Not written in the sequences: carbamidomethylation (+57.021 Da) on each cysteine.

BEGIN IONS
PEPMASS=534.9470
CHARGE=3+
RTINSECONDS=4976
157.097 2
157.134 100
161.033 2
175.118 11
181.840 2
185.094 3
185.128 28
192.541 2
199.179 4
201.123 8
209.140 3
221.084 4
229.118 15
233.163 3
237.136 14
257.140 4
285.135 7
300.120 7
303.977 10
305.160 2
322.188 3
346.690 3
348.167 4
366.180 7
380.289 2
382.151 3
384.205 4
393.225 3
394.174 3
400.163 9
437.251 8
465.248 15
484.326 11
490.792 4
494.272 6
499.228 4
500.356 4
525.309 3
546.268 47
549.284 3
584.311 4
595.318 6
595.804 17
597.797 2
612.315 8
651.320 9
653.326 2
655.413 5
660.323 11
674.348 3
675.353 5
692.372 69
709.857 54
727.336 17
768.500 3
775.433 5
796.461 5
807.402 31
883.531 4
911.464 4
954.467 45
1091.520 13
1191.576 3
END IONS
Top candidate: AIVEVHFDPTTAFR (99%)
Chemical formula: C74H111N19O21; Precursor mass error: -0.6 ppm; Cleavages seen: 12 of 13; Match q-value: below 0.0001; Protein: Agrin (AGRN, A0A3Q1LTY7); Residues: 1227-1240; Organism: Bos taurus; Neutral mass: 1601.819 Da; Residues the ladder does not order: A1-I2
Peak annotations: 157.134 a2 | 692.372 y6 | 709.857 y12++ | 546.268 y9++ | 954.467 y8 | 807.402 y7 | 185.128 b2 | 595.804 y10++ | 229.118 int. VE | 465.248 int. VEVH | 237.136 int. VH | 1091.520 y9 | 175.118 y1 | 660.323 y11++ | 400.163 int. HFD | 651.320 y11-H2O++ | 201.123 int. VE-CO | 285.135 int. HF | 366.180 int. EVH | 494.272 y4 | 595.318 y5 | 675.353 y6-NH3 | 348.167 int. EVH-H2O | 257.140 int. HF-CO | 384.205 int. VHF | 911.464 b8 | 499.228 int. VHFD | 322.188 y2 | 346.690 y6++ | 209.140 int. VH-CO | 393.225 y3 | 305.160 y2-NH3

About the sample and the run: The sample was prepared from Bos taurus. The protein sample was treated with trypsin for digestion. Acquisition: HCD on Q Exactive.